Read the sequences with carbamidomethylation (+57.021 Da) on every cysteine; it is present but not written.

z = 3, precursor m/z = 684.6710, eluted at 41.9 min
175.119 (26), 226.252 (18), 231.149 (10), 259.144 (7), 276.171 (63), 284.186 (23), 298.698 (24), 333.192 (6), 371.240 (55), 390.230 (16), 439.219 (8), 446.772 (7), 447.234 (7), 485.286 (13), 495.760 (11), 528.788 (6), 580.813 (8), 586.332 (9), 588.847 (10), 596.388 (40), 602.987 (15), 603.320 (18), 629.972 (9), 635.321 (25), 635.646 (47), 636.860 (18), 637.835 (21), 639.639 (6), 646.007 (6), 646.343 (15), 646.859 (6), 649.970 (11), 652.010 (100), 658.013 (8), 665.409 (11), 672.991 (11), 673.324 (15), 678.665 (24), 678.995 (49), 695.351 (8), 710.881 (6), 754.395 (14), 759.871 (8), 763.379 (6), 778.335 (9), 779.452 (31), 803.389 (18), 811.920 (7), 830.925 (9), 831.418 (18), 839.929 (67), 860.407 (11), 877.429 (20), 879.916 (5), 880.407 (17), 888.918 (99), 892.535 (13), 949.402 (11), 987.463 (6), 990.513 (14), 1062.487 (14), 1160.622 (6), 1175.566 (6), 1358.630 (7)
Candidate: FKGNSEDNGLINS(ph)PKPVR
Probability correct: 0.99
Competing matches: n/a
Mods: phosphorylation on S13
Monoisotopic mass: 2050.9837 Da
Precursor mass error: +3.6 ppm
Residues the ladder does not order: P14-K15, P16-V17
Ion assignments: 175.119 (y1+) | 259.144 (b2-NH3+) | 276.171 (b2+) | 298.698 (y5++) | 333.192 (b3+) | 371.240 (y3+) | 390.230 (y7-H3PO4++) | 439.219 (y7++) | 446.772 (y8-H3PO4++) | 447.234 (b4+) | 495.760 (y8++) | 580.813 (y10++) | 588.847 (y11-H3PO4++) | 596.388 (y5+) | 635.646 (y17+++) | 637.835 (y11++) | 652.010 (parent-H3PO4+++) | 665.409 (y6-H3PO4+) | 678.665 (parent-H2O+++) | 678.995 (parent-NH3+++) | 695.351 (y12++) | 710.881 (y13-H3PO4++) | 754.395 (y14-H3PO4++) | 759.871 (y13++) | 763.379 (y6+) | 778.335 (b7+) | 779.452 (y7-H3PO4+) | 803.389 (y14++) | 839.929 (y16-H3PO4++) | 860.407 (y15++) | 877.429 (y7+) | 879.916 (y16-H2O++) | 880.407 (y16-NH3++) | 888.918 (y16++) | 892.535 (y8-H3PO4+) | 949.402 (b9+) | 990.513 (y8+) | 1062.487 (b10+) | 1160.622 (y10+) | 1175.566 (b11+) | 1358.630 (b13-H3PO4+)

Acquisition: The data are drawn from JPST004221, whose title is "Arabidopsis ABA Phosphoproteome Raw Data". Species of origin: Arabidopsis thaliana. Proteolytic enzyme: trypsin. Acquisition details: instrument Q Exactive, fragmentation HCD.